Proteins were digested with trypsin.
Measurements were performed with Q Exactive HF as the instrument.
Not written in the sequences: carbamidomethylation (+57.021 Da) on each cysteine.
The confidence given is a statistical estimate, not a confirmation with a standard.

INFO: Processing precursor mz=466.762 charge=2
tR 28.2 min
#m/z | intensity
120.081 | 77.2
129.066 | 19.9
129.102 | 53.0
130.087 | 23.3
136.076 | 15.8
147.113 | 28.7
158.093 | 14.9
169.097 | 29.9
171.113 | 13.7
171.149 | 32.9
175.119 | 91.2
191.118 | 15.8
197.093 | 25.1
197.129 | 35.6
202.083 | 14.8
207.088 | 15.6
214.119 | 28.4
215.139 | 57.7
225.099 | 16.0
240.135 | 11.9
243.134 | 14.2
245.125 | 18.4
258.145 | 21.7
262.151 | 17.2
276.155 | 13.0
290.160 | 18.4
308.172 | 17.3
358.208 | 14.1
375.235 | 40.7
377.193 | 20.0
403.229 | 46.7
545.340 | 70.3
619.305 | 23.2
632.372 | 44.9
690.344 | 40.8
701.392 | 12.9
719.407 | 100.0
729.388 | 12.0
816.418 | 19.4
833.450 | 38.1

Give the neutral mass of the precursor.
The value is 931.509 Da, the product of (m/z − 1.00728) and 2.

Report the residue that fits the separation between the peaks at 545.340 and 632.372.
A difference of 87.032 is observed; it matches serine (S), residue mass 87.032.

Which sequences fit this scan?
VNSSGLLSR
Assignment confidence: secure
Next best: none close

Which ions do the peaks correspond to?
719.41 -> y7, 175.12 -> y1, 545.34 -> y5, 632.37 -> y6, 375.24 -> y3, 833.45 -> y8, 214.12 -> b2, 197.09 -> b2-NH3, 258.15 -> internal SGL, 816.42 -> y8-NH3, 245.13 -> y2-NH3, 262.15 -> y2, 158.09 -> y1-NH3, 202.08 -> internal NS, 358.21 -> y3-NH3, 171.11 -> internal GL, 701.39 -> y7-H2O, 240.14 -> internal SGL-H2O

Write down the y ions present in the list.
y1, y2, y3, y5, y6, y7 and y8.

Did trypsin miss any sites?
No.

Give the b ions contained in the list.
b2.